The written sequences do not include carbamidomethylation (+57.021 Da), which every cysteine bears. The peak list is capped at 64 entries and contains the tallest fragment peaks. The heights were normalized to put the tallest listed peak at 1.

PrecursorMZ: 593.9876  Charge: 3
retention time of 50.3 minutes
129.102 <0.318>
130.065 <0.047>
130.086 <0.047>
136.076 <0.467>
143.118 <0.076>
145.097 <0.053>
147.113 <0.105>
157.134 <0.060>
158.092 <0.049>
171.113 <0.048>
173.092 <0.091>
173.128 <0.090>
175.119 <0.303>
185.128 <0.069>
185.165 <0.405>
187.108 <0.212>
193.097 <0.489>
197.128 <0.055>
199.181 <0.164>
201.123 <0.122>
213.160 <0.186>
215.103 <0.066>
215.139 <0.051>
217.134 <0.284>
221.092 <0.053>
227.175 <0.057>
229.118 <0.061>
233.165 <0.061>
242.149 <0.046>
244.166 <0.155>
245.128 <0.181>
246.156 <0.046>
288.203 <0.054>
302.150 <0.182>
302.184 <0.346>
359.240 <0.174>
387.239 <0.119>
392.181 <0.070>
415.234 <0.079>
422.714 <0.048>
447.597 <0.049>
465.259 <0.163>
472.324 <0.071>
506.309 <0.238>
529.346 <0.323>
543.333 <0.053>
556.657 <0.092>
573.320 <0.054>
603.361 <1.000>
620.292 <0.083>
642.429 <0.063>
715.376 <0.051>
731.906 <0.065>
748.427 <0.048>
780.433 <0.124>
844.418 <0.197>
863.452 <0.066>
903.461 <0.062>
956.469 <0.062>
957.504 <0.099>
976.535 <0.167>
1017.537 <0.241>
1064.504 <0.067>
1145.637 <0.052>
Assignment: GYPFGLKGDEIPFLAR
Estimated confidence: almost certain, 99%
Competing matches: -
Modified residues: none
Theoretical neutral mass: 1778.9356 Da
Error: +3.0 ppm
Share of listed intensity explained: 53%
Bond coverage: 10 of 15
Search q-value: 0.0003
Protein: Stage 0 sporulation protein A homolog (Cthe_1378, A3DF81)
Location: 419-434
Protein's organism: Acetivibrio thermocellus
Measured neutral mass: 1778.941 Da
Stretches of unproven order: G1-Y2, F4-L6, G8-E10
Fragment annotation: 136.076 imm Y, 143.118 internal GL-CO, 157.134 internal LA-CO, 158.092 y1-NH3, 171.113 internal GL, 175.119 y1, 185.128 internal LA, 193.097 a2, 217.134 internal PF-CO, 221.092 b2, 245.128 internal PF, 246.156 y2, 302.150 internal PFG, 302.184 y5++, 359.240 y3, 415.234 internal PFGL, 506.309 y4, 543.333 internal PFGLK, 573.320 y10++, 603.361 y5, 731.906 y13++, 780.433 y14++, 1017.537 y9, 1064.504 b10, 1145.637 y10

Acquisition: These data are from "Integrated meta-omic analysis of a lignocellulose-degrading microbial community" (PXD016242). Sample conditions: organism: SEM1b microbial consortium (Ruminiclostridium thermocellum, Coprothermobacter proteolyticus, Methanothermobacter thermautotrophicus and others); material: cells from culture; medium: spruce cellulose medium; time: 23 h. The digestion used trypsin. Spectra were recorded on Q Exactive using HCD fragmentation.